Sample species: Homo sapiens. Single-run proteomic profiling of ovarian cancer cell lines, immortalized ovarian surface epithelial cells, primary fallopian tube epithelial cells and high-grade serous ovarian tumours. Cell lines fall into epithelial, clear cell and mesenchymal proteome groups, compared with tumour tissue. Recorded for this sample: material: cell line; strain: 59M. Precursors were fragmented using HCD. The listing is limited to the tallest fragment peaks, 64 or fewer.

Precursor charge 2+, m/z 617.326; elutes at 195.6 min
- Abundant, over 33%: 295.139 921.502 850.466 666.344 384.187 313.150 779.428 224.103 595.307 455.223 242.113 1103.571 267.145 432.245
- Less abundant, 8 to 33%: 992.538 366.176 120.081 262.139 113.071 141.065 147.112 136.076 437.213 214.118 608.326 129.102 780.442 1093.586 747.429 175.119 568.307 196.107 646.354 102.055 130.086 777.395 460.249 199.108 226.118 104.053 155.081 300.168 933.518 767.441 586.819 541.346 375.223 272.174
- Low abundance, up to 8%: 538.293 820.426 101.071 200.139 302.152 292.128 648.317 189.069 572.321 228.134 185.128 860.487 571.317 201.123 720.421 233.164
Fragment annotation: 113.071 is a1; 129.102 is y1-H2O; 130.086 is y1-NH3; 136.076 is imm. Y; 141.065 is b1; 147.112 is y1; 185.128 is internal AI; 214.118 is a2; 224.103 is b2-H2O; 242.113 is b2; 262.139 is y2; 292.128 is internal AYG; 295.139 is b3-H2O; 313.150 is b3; 366.176 is b4-H2O; 375.223 is y3; 384.187 is b4; 432.245 is y4; 437.213 is b5-H2O; 455.223 is b5; 538.293 is y11-H2O++; 568.307 is b6; 595.307 is y5; 608.326 is p-H2O++; 666.344 is y6; 779.428 is y7; 850.466 is y8; 921.502 is y9; 992.538 is y10; 1093.586 is y11
Interpretation: [+43.0058]-PTAAAIAYGLDK
Estimated confidence: tentative
Could also be: [+43.0058]-PTAAALAYGLDK - tentative
The sequence fits with Ile and with Leu.
Neutral mass: 1232.637 Da